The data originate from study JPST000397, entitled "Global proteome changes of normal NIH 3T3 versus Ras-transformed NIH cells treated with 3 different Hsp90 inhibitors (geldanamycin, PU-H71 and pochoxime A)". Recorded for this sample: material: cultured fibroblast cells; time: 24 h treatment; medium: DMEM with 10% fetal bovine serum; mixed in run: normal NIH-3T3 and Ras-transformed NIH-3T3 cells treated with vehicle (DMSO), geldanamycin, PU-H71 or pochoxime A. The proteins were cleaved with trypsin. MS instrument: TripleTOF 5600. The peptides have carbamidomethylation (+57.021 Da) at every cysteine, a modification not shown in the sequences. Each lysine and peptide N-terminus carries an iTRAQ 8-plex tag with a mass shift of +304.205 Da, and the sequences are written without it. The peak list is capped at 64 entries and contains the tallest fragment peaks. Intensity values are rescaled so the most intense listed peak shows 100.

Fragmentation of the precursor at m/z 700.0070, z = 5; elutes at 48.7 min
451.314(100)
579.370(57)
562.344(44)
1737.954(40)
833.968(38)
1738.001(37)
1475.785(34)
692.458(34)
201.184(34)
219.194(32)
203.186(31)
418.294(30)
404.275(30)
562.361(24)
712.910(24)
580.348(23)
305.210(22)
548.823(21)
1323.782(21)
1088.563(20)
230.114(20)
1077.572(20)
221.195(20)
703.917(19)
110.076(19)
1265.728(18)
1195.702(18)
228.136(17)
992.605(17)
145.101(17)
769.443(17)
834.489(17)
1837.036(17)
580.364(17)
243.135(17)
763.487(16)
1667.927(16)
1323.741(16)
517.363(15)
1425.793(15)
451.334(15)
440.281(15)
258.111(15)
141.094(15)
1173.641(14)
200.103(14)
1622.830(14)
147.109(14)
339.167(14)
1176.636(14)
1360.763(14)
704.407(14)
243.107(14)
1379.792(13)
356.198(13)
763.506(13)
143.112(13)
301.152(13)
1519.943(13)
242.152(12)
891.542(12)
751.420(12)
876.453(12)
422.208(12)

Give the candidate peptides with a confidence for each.
TKEEVAGTLEAVQAIQNITQALQK (99%)

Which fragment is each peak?
- tag ion, 305.21
- y1, 451.31
- b4^2, 548.82
- y2-NH3, 562.34
- y2, 579.37
- y3, 692.46
- b8-H2O^2, 703.92
- b8-NH3^2, 704.41
- b8^2, 712.91
- y4, 763.51
- b9^2, 769.44
- b10^2, 833.97
- y5, 891.54
- y6, 992.61
- b5, 1195.70
- b7, 1323.78
- b11, 1738.00
- b12, 1837.04

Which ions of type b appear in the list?
b4, b5, b7, b8, b9, b10, b11 and b12.

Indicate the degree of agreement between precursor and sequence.
The error is -2.6 ppm, given a calculated m/z of 700.0088.

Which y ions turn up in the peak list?
y1, y2, y3, y4, y5 and y6.